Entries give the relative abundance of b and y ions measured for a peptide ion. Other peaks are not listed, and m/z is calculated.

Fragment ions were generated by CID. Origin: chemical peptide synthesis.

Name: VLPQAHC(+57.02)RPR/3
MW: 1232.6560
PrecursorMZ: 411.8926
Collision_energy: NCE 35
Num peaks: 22
175.119 1 y1
213.160 8 b2
214.640 1 y3²⁺
272.172 1 y2
294.655 1 y4²⁺
310.213 1 b3
363.185 1 y5²⁺
403.703 1 b7²⁺
428.273 1 y3
438.271 1 b4
462.733 1 y7²⁺
481.753 1 b8²⁺
509.308 1 b5
511.259 100 y8²⁺
530.279 1 b9²⁺
567.801 1 y9²⁺
588.303 1 y4
646.367 1 b6
725.362 1 y5
796.399 1 y6
806.398 1 b7
1021.511 1 y8

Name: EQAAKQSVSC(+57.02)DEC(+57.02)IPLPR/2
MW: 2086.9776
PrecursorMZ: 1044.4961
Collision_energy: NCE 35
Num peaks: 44
329.146 3 b3
385.256 4 y3
400.183 5 b4
465.238 5 b9²⁺
482.309 90 y4
528.278 3 b5
545.253 1 b10²⁺
580.265 2 y9²⁺
595.393 16 y5
602.767 1 b11²⁺
656.336 19 b6
673.316 3 y11²⁺
716.832 1 y12²⁺
743.368 6 b7
747.303 1 b13²⁺
755.423 24 y6
803.845 1 b14²⁺
842.437 21 b8
844.908 40 y14²⁺
852.372 8 b15²⁺
880.427 35 y15²⁺
884.466 78 y7
908.914 1 b16²⁺
915.945 30 y16²⁺
929.469 5 b9
957.440 2 b17²⁺
979.975 18 y17²⁺
999.493 26 y8
1089.499 4 b10
1159.523 26 y9
1204.526 34 b11
1246.555 100 y10
1333.569 7 b12
1345.624 24 y11
1432.656 70 y12
1493.599 4 b13
1560.714 41 y13
1606.684 26 b14
1688.809 8 y14
1703.736 2 b15
1759.847 2 y15
1816.820 6 b16
1830.884 1 y16
1913.873 1 b17

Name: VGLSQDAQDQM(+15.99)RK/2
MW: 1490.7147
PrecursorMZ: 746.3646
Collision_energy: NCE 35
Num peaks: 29
270.181 2 b3
303.214 7 y2
357.213 3 b4
411.200 1 y6²⁺
446.719 4 y7²⁺
450.249 16 y3
485.272 8 b5
504.232 2 y8²⁺
568.262 10 y9²⁺
578.308 95 y4
600.299 47 b6
611.778 53 y10²⁺
668.320 34 y11²⁺
671.336 9 b7
673.312 13 b12²⁺
693.335 39 y5
696.830 40 y12²⁺
799.394 12 b8
821.393 13 y6
892.431 92 y7
914.421 100 b9
1007.457 35 y8
1042.480 5 b10
1135.516 8 y9
1189.515 2 b11
1222.548 6 y10
1335.632 1 y11
1345.616 2 b12
1392.654 1 y12

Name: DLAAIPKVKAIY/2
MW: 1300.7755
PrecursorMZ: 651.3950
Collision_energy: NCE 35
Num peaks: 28
182.081 1 y1
229.118 12 b2
295.165 3 y2
300.155 37 b3
355.216 1 b7²⁺
366.202 1 y3
371.193 55 b4
409.760 4 y7²⁺
466.302 4 y8²⁺
484.277 21 b5
494.297 4 y4
501.821 5 y9²⁺
504.316 5 b10²⁺
537.340 10 y10²⁺
560.858 9 b11²⁺
581.329 1 b6
593.882 7 y11²⁺
709.424 1 b7
721.461 2 y6
808.493 5 b8
818.513 100 y7
931.598 15 y8
936.588 8 b9
1002.635 8 y9
1007.625 7 b10
1073.672 4 y10
1120.709 2 b11
1186.756 1 y11

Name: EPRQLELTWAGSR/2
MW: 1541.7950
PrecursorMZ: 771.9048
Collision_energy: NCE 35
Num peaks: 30
262.151 1 y2
319.172 1 y3
339.172 1 y6²⁺
377.198 1 b6²⁺
383.204 1 b3
390.210 1 y4
460.235 1 y8²⁺
484.264 1 b8²⁺
511.262 1 b4
516.777 1 y9²⁺
576.289 1 y5
577.304 1 b9²⁺
612.822 1 b10²⁺
624.346 1 b5
641.333 1 b11²⁺
658.857 2 y11²⁺
677.337 1 y6
707.383 100 y12²⁺
753.389 2 b6
790.421 1 y7
866.473 1 b7
919.463 1 y8
967.521 1 b8
1032.547 1 y9
1153.600 1 b9
1160.606 1 y10
1224.637 1 b10
1281.659 1 b11
1368.691 1 b12
1413.760 1 y12

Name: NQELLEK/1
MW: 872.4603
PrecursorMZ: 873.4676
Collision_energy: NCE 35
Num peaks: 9
276.155 4 y2
372.151 82 b3
389.239 39 y3
485.235 98 b4
502.324 100 y4
598.320 89 b5
631.366 68 y5
727.362 95 b6
759.425 33 y6

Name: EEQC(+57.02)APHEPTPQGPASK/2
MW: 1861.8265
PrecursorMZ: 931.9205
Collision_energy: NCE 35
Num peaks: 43
305.182 1 y3
387.151 2 b3
402.235 6 y4
441.738 2 y9²⁺
459.256 11 y5
491.190 1 b8²⁺
506.259 1 y10²⁺
547.182 2 b4
574.788 3 y11²⁺
587.315 1 y6
590.240 1 b10²⁺
618.219 6 b5
623.315 7 y12²⁺
638.767 1 b11²⁺
658.833 3 y13²⁺
684.367 35 y7
702.796 1 b12²⁺
715.272 1 b6
731.307 1 b13²⁺
738.849 8 y14²⁺
779.833 1 b14²⁺
785.415 5 y8
802.878 8 y15²⁺
815.352 1 b15²⁺
852.331 12 b7
858.868 8 b16²⁺
867.399 14 y16²⁺
882.468 76 y9
981.373 42 b8
1011.511 18 y10
1078.426 1 b9
1148.569 7 y11
1179.474 18 b10
1245.622 100 y12
1276.526 1 b11
1316.659 11 y13
1404.585 11 b12
1461.606 7 b13
1476.690 3 y14
1558.659 1 b14
1604.749 1 y15
1629.696 3 b15
1716.728 1 b16

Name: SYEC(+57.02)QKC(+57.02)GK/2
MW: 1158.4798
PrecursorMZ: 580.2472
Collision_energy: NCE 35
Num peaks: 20
204.134 11 y2
251.103 50 b2
310.663 6 y5²⁺
364.165 60 y3
380.145 45 b3
390.678 21 y6²⁺
455.199 62 y7²⁺
478.684 14 b7²⁺
492.260 38 y4
507.194 47 b8²⁺
536.731 100 y8²⁺
540.176 56 b4
620.318 38 y5
668.234 24 b5
780.349 73 y6
796.329 49 b6
909.392 63 y7
956.360 19 b7
1013.382 40 b8
1072.455 3 y8

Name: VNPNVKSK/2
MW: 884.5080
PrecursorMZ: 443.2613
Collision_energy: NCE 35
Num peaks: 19
147.113 3 y1
214.119 27 b2
231.158 1 y4²⁺
234.145 2 y2
288.179 1 y5²⁺
311.171 2 b3
326.692 1 b6²⁺
336.706 17 y6²⁺
362.240 1 y3
370.208 1 b7²⁺
393.727 11 y7²⁺
425.214 8 b4
461.308 1 y4
524.283 2 b5
575.351 1 y5
652.378 1 b6
672.404 100 y6
739.410 4 b7
786.447 1 y7